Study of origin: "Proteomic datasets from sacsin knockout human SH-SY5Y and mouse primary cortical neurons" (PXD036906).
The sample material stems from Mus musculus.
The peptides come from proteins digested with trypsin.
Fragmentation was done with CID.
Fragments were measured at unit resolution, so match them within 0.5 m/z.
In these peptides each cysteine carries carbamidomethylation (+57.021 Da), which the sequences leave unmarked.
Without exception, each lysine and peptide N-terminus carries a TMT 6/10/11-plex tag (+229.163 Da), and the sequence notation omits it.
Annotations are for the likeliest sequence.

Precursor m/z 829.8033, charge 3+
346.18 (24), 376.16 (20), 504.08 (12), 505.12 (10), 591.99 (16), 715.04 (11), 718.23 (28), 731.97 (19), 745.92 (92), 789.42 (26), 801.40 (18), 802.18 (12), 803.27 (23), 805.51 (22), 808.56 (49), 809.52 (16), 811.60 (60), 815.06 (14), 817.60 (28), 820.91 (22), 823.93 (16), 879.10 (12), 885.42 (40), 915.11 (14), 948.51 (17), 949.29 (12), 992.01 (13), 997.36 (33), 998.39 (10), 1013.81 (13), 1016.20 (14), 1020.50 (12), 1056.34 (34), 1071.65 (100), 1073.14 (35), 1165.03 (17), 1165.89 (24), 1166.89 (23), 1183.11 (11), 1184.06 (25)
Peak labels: 346.18: y3, 997.36: y10, 885.42: y15++, 1073.14: y18++, 718.23: b4, 948.51: b6, 745.92: b9++, 915.11: b13++, 1071.65: b16++, 820.91: y14++ or b11-H2O++, 823.93: prec-H2O+++, 998.39: y10 iso1
Match: LLFDETQGKPAVAVVDNGR, probability 0.99
Elemental formula: C105[13C]8H185N27[15N]2O33 | Matched intensity: 43% | Cleavages seen: 6 of 18 | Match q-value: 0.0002 | Protein match: Structural maintenance of chromosomes flexible hinge domain-containing protein 1 (Smchd1, Q6P5D8) | Position in protein: 169-187 | Taxon: Mus musculus | Precursor neutral mass: 2486.388 Da | Residues whose order the peaks leave open: L2-D4, E5-T6, Q7-K9, P10-A13, V14-D16, N17-R19